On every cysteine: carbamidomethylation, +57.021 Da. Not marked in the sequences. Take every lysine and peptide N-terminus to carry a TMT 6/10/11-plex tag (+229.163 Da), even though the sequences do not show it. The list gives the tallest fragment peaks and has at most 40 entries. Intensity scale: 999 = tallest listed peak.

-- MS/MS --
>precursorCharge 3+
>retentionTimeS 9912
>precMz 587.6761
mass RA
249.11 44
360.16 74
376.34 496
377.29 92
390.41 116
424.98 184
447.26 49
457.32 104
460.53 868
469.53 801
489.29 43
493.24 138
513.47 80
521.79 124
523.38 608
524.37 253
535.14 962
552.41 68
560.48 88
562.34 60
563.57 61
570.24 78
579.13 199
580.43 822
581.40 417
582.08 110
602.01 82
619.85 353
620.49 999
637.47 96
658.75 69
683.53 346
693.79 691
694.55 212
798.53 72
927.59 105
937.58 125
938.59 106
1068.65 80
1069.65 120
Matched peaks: 376.34 is y1, 377.29 is y1 iso1, 390.41 is b6^2+, 424.98 is b7-18^2+, 457.32 is b2, 460.53 is b8-18^2+, 469.53 is b8^2+, 523.38 is y2, 524.37 is y2 iso1, 535.14 is b9^2+, 562.34 is y3-18, 580.43 is y3, 581.40 is y3 iso1, 619.85 is b11^2+, 693.79 is b12^2+, 937.58 is b8, 1068.65 is b9
Candidate sequences:
1. NLPGPASAMIGFK (high)
PTMs: only the fixed ones | Precursor error: +0.2 ppm | Intensity explained: 68% | Protein match: Little elongation complex subunit 1 (ICE1, Q9Y2F5) | Species: Homo sapiens | Neutral mass: 1760.006 Da | Order not shown by the fragments: N1-L2, P3-A6, S7-A8

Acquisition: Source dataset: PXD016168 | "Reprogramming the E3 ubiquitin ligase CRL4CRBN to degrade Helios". The sample derives from Homo sapiens. Sample details: run type: fraction series; strain: Jurkat; material: cells; health: T-cell acute lymphoblastic leukemia cell line; time: 4 hours; tmt channels: vehicle (DMSO) x3, ALV1 1 µM, ALV2 1 µM; fraction: 11. The protease used was trypsin. Mass spectrometer: Orbitrap Fusion Lumos. Fragmentation method: CID. Expect fragment mass errors of up to 0.5 m/z.